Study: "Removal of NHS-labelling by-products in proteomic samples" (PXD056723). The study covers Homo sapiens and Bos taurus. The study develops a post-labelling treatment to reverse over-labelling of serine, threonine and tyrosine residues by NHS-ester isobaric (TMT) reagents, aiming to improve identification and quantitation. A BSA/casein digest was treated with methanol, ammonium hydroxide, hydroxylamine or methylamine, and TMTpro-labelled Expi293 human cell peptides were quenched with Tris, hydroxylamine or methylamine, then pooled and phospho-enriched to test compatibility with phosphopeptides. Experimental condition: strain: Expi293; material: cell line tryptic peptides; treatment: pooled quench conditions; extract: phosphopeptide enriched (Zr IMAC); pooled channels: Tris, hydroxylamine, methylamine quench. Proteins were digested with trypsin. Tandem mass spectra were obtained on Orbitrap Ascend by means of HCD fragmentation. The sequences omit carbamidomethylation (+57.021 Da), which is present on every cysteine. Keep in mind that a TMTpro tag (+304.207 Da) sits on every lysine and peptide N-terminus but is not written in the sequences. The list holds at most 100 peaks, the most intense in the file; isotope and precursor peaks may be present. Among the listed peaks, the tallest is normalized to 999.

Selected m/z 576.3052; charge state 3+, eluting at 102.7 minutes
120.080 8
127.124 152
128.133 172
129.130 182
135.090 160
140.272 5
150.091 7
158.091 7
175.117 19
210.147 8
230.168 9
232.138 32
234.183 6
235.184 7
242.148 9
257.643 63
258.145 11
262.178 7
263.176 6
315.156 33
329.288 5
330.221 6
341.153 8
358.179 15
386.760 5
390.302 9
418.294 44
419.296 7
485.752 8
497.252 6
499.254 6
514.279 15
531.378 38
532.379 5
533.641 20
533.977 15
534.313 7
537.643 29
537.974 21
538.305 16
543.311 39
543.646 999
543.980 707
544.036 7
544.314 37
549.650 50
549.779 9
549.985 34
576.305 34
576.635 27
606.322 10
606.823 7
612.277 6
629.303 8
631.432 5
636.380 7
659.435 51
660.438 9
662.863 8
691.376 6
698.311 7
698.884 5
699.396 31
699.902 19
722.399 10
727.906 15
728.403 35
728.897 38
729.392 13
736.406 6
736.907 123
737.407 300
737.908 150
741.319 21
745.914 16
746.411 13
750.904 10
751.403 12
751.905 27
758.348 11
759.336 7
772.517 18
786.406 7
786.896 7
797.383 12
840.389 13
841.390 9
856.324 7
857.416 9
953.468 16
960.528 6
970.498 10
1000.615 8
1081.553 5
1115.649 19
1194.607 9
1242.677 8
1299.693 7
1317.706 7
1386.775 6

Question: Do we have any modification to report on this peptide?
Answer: Yes. Present: phosphorylation on S10.

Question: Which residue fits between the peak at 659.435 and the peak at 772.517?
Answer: Observed 113.082, residue mass 113.084, matched to leucine or isoleucine (L/I).

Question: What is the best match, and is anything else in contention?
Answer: LLQLVEDRGS[Phospho]GR, 99%

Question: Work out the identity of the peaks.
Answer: 175.117: y1; 232.138: y2; 856.324: y7; 418.294: b1; 531.378: b2; 659.435: b3; 772.517: b4; 1115.649: b7; 636.380: b8++; 158.091: y1-NH3; 358.179: y4-H3PO4; 514.279: y5-H3PO4; 257.643: y5-H3PO4++; 629.303: y6-H3PO4; 315.156: y6-H3PO4++; 758.348: y7-H3PO4; 857.416: y8-H3PO4; 970.498: y9-H3PO4; 485.752: y9-H3PO4++; 549.779: y10-H3PO4++; 606.322: y11-H3PO4++; 699.396: b10-H3PO4++; 727.906: b11-H3PO4++; 390.302: a1; 543.646: parent-H3PO4+++; 576.305: parent+++; 242.148: int. LQ; 127.124: tag reporter; 128.133: tag reporter; 129.130: tag reporter; 258.145: y5-H3PO4++ isotope; 419.296: b1 isotope; 532.379: b2 isotope; 543.980: parent-H3PO4+++ isotope; 544.314: parent-H3PO4+++ 2nd isotope; 576.635: parent+++ isotope; 606.823: y11-H3PO4++ isotope; 660.438: b3 isotope; 699.902: b10-H3PO4++ isotope

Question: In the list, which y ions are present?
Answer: y1, y2 and y7.